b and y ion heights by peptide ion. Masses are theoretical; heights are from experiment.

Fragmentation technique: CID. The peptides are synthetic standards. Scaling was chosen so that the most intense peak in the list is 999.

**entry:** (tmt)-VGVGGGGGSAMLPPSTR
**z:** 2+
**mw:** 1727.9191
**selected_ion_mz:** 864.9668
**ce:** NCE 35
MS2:
Masse 276.17 Int. 20 <y2+>
Masse 329.24 Int. 160 <b1+>
Masse 386.26 Int. 220 <b2+>
Masse 460.25 Int. 200 <y4+>
Masse 480.25 Int. 120 <y9++>
Masse 485.33 Int. 200 <b3+>
Masse 508.76 Int. 20 <y10++>
Masse 537.27 Int. 20 <y11++>
Masse 542.35 Int. 100 <b4+>
Masse 557.30 Int. 869 <y5+>
Masse 565.78 Int. 20 <y12++>
Masse 599.37 Int. 70 <b5+>
Masse 656.39 Int. 240 <b6+>
Masse 670.39 Int. 160 <y6+>
Masse 672.34 Int. 40 <y15++>
Masse 700.85 Int. 50 <y16++>
Masse 713.41 Int. 130 <b7+>
Masse 770.44 Int. 80 <b8+>
Masse 801.43 Int. 350 <y7+>
Masse 857.47 Int. 40 <b9+>
Masse 872.47 Int. 90 <y8+>
Masse 928.50 Int. 200 <b10+>
Masse 959.50 Int. 120 <y9+>
Masse 1016.52 Int. 110 <y10+>
Masse 1059.55 Int. 559 <b11+>
Masse 1073.54 Int. 210 <y11+>
Masse 1130.56 Int. 90 <y12+>
Masse 1172.63 Int. 999 <b12+>
Masse 1187.58 Int. 180 <y13+>
Masse 1244.61 Int. 539 <y14+>
Masse 1269.68 Int. 170 <b13+>
Masse 1343.67 Int. 60 <y15+>
Masse 1366.73 Int. 10 <b14+>
Masse 1400.70 Int. 509 <y16+>
Masse 1453.77 Int. 20 <b15+>
Masse 1554.81 Int. 80 <b16+>

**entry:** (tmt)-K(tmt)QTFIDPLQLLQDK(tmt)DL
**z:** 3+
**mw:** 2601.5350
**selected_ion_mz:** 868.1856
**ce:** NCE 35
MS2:
Masse 358.25 Int. 10 <b2++>
Masse 408.77 Int. 40 <b3++>
Masse 482.31 Int. 90 <b4++>
Masse 538.85 Int. 60 <b5++>
Masse 587.43 Int. 40 <b1+>
Masse 596.36 Int. 999 <b6++>
Masse 601.35 Int. 10 <y8++>
Masse 604.39 Int. 100 <y3+>
Masse 644.89 Int. 50 <b7++>
Masse 701.43 Int. 90 <b8++>
Masse 706.42 Int. 40 <y10++>
Masse 715.49 Int. 10 <b2+>
Masse 719.41 Int. 120 <y4+>
Masse 765.46 Int. 430 <b9++>
Masse 816.53 Int. 20 <b3+>
Masse 822.00 Int. 330 <b10++>
Masse 847.47 Int. 160 <y5+>
Masse 878.54 Int. 80 <b11++>
Masse 942.57 Int. 100 <b12++>
Masse 960.56 Int. 190 <y6+>
Masse 963.60 Int. 30 <b4+>
Masse 1000.09 Int. 120 <b13++>
Masse 1073.64 Int. 130 <y7+>
Masse 1076.69 Int. 50 <b5+>
Masse 1191.71 Int. 160 <b6+>
Masse 1201.70 Int. 40 <y8+>
Masse 1314.78 Int. 10 <y9+>
Masse 1401.85 Int. 20 <b8+>
Masse 1411.84 Int. 240 <y10+>
Masse 1526.86 Int. 20 <y11+>

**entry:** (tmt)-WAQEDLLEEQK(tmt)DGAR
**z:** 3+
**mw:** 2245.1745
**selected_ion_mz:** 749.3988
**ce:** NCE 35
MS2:
Masse 303.18 Int. 180 <y3+>
Masse 388.23 Int. 20 <y5++>
Masse 416.25 Int. 50 <b1+>
Masse 452.26 Int. 40 <y6++>
Masse 487.29 Int. 30 <b2+>
Masse 516.79 Int. 60 <y7++>
Masse 581.31 Int. 20 <y8++>
Masse 615.35 Int. 40 <b3+>
Masse 637.85 Int. 20 <y9++>
Masse 694.39 Int. 400 <y10++>
Masse 744.39 Int. 10 <b4+>
Masse 775.46 Int. 10 <y5+>
Masse 816.43 Int. 10 <y12++>
Masse 859.41 Int. 240 <b5+>
Masse 880.45 Int. 30 <y13++>
Masse 903.52 Int. 20 <y6+>
Masse 915.00 Int. 50 <b11++>
Masse 915.97 Int. 80 <y14++>
Masse 972.50 Int. 999 <b6+>
Masse 1001.02 Int. 30 <b13++>
Masse 1032.56 Int. 20 <y7+>
Masse 1036.54 Int. 170 <b14++>
Masse 1085.58 Int. 70 <b7+>
Masse 1161.61 Int. 20 <y8+>
Masse 1214.63 Int. 50 <b8+>
Masse 1343.67 Int. 30 <b9+>

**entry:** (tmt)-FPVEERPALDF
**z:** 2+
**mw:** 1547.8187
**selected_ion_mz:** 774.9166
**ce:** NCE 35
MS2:
Masse 359.70 Int. 10 <y6++>
Masse 377.24 Int. 200 <b1+>
Masse 494.28 Int. 70 <b6++>
Masse 562.29 Int. 30 <y5+>
Masse 573.36 Int. 40 <b3+>
Masse 578.32 Int. 20 <b8++>
Masse 634.86 Int. 60 <b9++>
Masse 692.38 Int. 999 <b10++>
Masse 702.40 Int. 220 <b4+>
Masse 718.39 Int. 60 <y6+>
Masse 831.45 Int. 50 <b5+>
Masse 847.43 Int. 170 <y7+>
Masse 976.47 Int. 20 <y8+>
Masse 987.55 Int. 30 <b6+>
Masse 1075.54 Int. 10 <y9+>
Masse 1155.64 Int. 10 <b8+>
Masse 1172.59 Int. 440 <y10+>

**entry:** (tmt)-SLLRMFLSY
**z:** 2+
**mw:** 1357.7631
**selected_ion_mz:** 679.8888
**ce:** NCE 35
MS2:
Masse 269.11 Int. 230 <y2+>
Masse 317.20 Int. 160 <b1+>
Masse 350.24 Int. 260 <b4++>
Masse 382.20 Int. 30 <y3+>
Masse 415.76 Int. 130 <b5++>
Masse 430.29 Int. 200 <b2+>
Masse 489.29 Int. 470 <b6++>
Masse 529.27 Int. 20 <y4+>
Masse 543.37 Int. 210 <b3+>
Masse 545.84 Int. 729 <b7++>
Masse 589.35 Int. 999 <b8++>
Masse 660.31 Int. 20 <y5+>
Masse 699.47 Int. 90 <b4+>
Masse 816.41 Int. 120 <y6+>
Masse 830.51 Int. 40 <b5+>
Masse 929.49 Int. 200 <y7+>
Masse 977.58 Int. 120 <b6+>
Masse 1042.58 Int. 240 <y8+>
Masse 1090.66 Int. 240 <b7+>
Masse 1177.70 Int. 60 <b8+>

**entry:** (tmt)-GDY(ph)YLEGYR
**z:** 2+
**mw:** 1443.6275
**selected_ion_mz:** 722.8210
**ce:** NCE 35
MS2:
Masse 287.19 Int. 40 <b1+>
Masse 338.18 Int. 50 <y2+>
Masse 395.20 Int. 689 <y3+>
Masse 402.22 Int. 370 <b2+>
Masse 524.25 Int. 140 <y4+>
Masse 637.33 Int. 70 <y5+>
Masse 645.25 Int. 160 <b3+>
Masse 800.39 Int. 70 <y6+>
Masse 808.31 Int. 230 <b4+>
Masse 921.40 Int. 370 <b5+>
Masse 1043.42 Int. 350 <y7+>
Masse 1050.44 Int. 999 <b6+>
Masse 1107.46 Int. 200 <b7+>
Masse 1158.45 Int. 60 <y8+>
Masse 1270.52 Int. 220 <b8+>

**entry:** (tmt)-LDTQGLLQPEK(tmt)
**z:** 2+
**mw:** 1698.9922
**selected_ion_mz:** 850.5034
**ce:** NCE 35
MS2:
Masse 343.25 Int. 60 <b1+>
Masse 376.28 Int. 220 <y1+>
Masse 458.28 Int. 330 <b2+>
Masse 505.32 Int. 30 <y2+>
Masse 559.33 Int. 60 <b3+>
Masse 602.37 Int. 999 <y3+>
Masse 687.39 Int. 150 <b4+>
Masse 730.43 Int. 140 <y4+>
Masse 744.41 Int. 160 <b5+>
Masse 843.51 Int. 80 <y5+>
Masse 857.49 Int. 180 <b6+>
Masse 956.60 Int. 50 <y6+>
Masse 970.58 Int. 300 <b7+>
Masse 1013.62 Int. 140 <y7+>
Masse 1098.64 Int. 629 <b8+>
Masse 1141.68 Int. 40 <y8+>
Masse 1242.73 Int. 240 <y9+>
Masse 1324.73 Int. 70 <b10+>
Masse 1357.75 Int. 60 <y10+>

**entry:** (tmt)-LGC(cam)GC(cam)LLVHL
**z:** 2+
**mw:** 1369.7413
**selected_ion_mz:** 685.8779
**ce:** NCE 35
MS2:
Masse 269.16 Int. 280 <y2+>
Masse 343.25 Int. 40 <b1+>
Masse 368.23 Int. 60 <y3+>
Masse 400.28 Int. 70 <b2+>
Masse 481.31 Int. 20 <y4+>
Masse 560.31 Int. 20 <b3+>
Masse 594.40 Int. 10 <y5+>
Masse 617.33 Int. 20 <b4+>
Masse 620.33 Int. 559 <b9++>
Masse 777.36 Int. 80 <b5+>
Masse 890.44 Int. 230 <b6+>
Masse 1003.53 Int. 430 <b7+>
Masse 1028.50 Int. 40 <y9+>
Masse 1102.60 Int. 999 <b8+>

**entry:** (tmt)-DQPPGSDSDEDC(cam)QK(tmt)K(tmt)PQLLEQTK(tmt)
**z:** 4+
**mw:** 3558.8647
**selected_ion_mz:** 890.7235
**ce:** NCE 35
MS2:
Masse 345.20 Int. 240 <b1+>
Masse 376.28 Int. 63 <y1+>
Masse 473.26 Int. 215 <b2+>
Masse 477.32 Int. 51 <y2+>
Masse 570.31 Int. 51 <b3+>
Masse 593.36 Int. 38 <y8++>
Masse 605.38 Int. 114 <y3+>
Masse 634.08 Int. 25 <y10+++>
Masse 676.76 Int. 25 <y11+++>
Masse 724.38 Int. 139 <b5+>
Masse 730.11 Int. 999 <y12+++>
Masse 734.42 Int. 228 <y4+>
Masse 768.45 Int. 177 <y13+++>
Masse 771.98 Int. 152 <y9++>
Masse 792.40 Int. 455 <b15+++>
Masse 811.41 Int. 860 <b6+>
Masse 824.75 Int. 38 <b16+++>
Masse 847.51 Int. 228 <y5+>
Masse 849.81 Int. 51 <y15+++>
Masse 867.43 Int. 341 <b17+++>
Masse 878.82 Int. 379 <y16+++>
Masse 905.13 Int. 202 <b18+++>
Masse 917.16 Int. 25 <y17+++>
Masse 926.44 Int. 253 <b7+>
Masse 942.82 Int. 392 <b19+++>
Masse 950.61 Int. 76 <y10++>
Masse 960.59 Int. 89 <y6+>
Masse 985.84 Int. 266 <b20+++>
Masse 997.53 Int. 164 <y20+++>
Masse 1009.46 Int. 101 <b14++>
Masse 1013.47 Int. 13 <b8+>
Masse 1028.52 Int. 101 <b21+++>
Masse 1029.88 Int. 619 <y21+++>
Masse 1062.21 Int. 126 <b22+++>
Masse 1094.66 Int. 89 <y12++>
Masse 1128.50 Int. 266 <b9+>
Masse 1152.17 Int. 25 <y13++>
Masse 1185.70 Int. 253 <y8+>
Masse 1188.09 Int. 76 <b15++>
Masse 1216.69 Int. 51 <y14++>
Masse 1257.54 Int. 89 <b10+>
Masse 1274.21 Int. 13 <y15++>
Masse 1317.72 Int. 38 <y16++>
Masse 1357.19 Int. 13 <b18++>
Masse 1372.57 Int. 291 <b11+>
Masse 1375.24 Int. 51 <y17++>
Masse 1413.73 Int. 25 <b19++>
Masse 1418.75 Int. 13 <y18++>
Masse 1495.79 Int. 51 <y20++>
Masse 1532.60 Int. 13 <b12+>

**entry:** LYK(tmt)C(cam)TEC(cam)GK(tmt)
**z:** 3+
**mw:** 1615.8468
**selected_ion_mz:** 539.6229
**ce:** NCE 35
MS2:
Masse 277.15 Int. 61 <b2+>
Masse 297.17 Int. 131 <y3++>
Masse 317.71 Int. 61 <b3++>
Masse 361.69 Int. 40 <y4++>
Masse 376.28 Int. 172 <y1+>
Masse 397.73 Int. 61 <b4++>
Masse 412.21 Int. 81 <y5++>
Masse 433.30 Int. 616 <y2+>
Masse 448.25 Int. 131 <b5++>
Masse 492.23 Int. 151 <y6++>
Masse 512.77 Int. 504 <b6++>
Masse 593.33 Int. 999 <y3+>
Masse 621.30 Int. 81 <b8++>
Masse 634.41 Int. 232 <b3+>
Masse 670.86 Int. 333 <y7++>
Masse 722.37 Int. 363 <y4+>
Masse 752.39 Int. 20 <y8++>
Masse 794.44 Int. 71 <b4+>
Masse 823.42 Int. 71 <y5+>
Masse 895.49 Int. 50 <b5+>
Masse 1024.53 Int. 50 <b6+>

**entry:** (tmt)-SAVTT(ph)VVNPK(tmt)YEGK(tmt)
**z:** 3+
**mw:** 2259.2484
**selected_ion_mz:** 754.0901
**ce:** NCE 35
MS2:
Masse 317.20 Int. 30 <b1+>
Masse 376.28 Int. 60 <y1+>
Masse 388.24 Int. 60 <b2+>
Masse 433.30 Int. 130 <y2+>
Masse 487.31 Int. 100 <b3+>
Masse 541.83 Int. 30 <y5++>
Masse 562.34 Int. 60 <y3+>
Masse 588.36 Int. 70 <b4+>
Masse 590.36 Int. 999 <y6++>
Masse 647.38 Int. 430 <y7++>
Masse 696.92 Int. 170 <y8++>
Masse 725.40 Int. 160 <y4+>
Masse 746.45 Int. 180 <y9++>
Masse 768.43 Int. 30 <b10++>
Masse 769.37 Int. 30 <b5+>
Masse 836.96 Int. 30 <y10++>
Masse 849.97 Int. 40 <b11++>
Masse 868.44 Int. 10 <b6+>
Masse 887.48 Int. 70 <y11++>
Masse 914.49 Int. 110 <b12++>
Masse 937.02 Int. 30 <y12++>
Masse 943.00 Int. 40 <b13++>
Masse 967.51 Int. 140 <b7+>
Masse 972.53 Int. 40 <y13++>
Masse 1081.55 Int. 90 <b8+>
Masse 1082.66 Int. 60 <y5+>
Masse 1179.71 Int. 50 <y6+>
Masse 1293.76 Int. 20 <y7+>

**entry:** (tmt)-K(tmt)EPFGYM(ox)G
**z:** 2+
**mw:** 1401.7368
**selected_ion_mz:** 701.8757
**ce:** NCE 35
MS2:
Masse 223.07 Int. 10 <y2+>
Masse 386.14 Int. 50 <y3+>
Masse 443.16 Int. 70 <y4+>
Masse 480.80 Int. 220 <b4++>
Masse 509.31 Int. 240 <b5++>
Masse 587.43 Int. 210 <b1+>
Masse 590.84 Int. 999 <b6++>
Masse 664.36 Int. 669 <b7++>
Masse 687.28 Int. 250 <y6+>
Masse 716.47 Int. 370 <b2+>
Masse 816.32 Int. 20 <y7+>
Masse 960.59 Int. 100 <b4+>
Masse 1017.61 Int. 60 <b5+>
Masse 1180.68 Int. 90 <b6+>

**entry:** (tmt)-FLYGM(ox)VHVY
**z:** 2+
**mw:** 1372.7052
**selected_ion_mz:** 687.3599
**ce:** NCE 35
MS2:
Masse 281.15 Int. 10 <y2+>
Masse 377.24 Int. 10 <b1+>
Masse 418.21 Int. 50 <y3+>
Masse 490.32 Int. 20 <b2+>
Masse 517.28 Int. 10 <y4+>
Masse 547.29 Int. 999 <b7++>
Masse 596.82 Int. 599 <b8++>
Masse 653.39 Int. 20 <b3+>
Masse 664.31 Int. 30 <y5+>
Masse 710.41 Int. 10 <b4+>
Masse 721.33 Int. 10 <y6+>
Masse 857.44 Int. 70 <b5+>
Masse 884.40 Int. 20 <y7+>
Masse 956.51 Int. 210 <b6+>
Masse 997.48 Int. 10 <y8+>
Masse 1093.57 Int. 30 <b7+>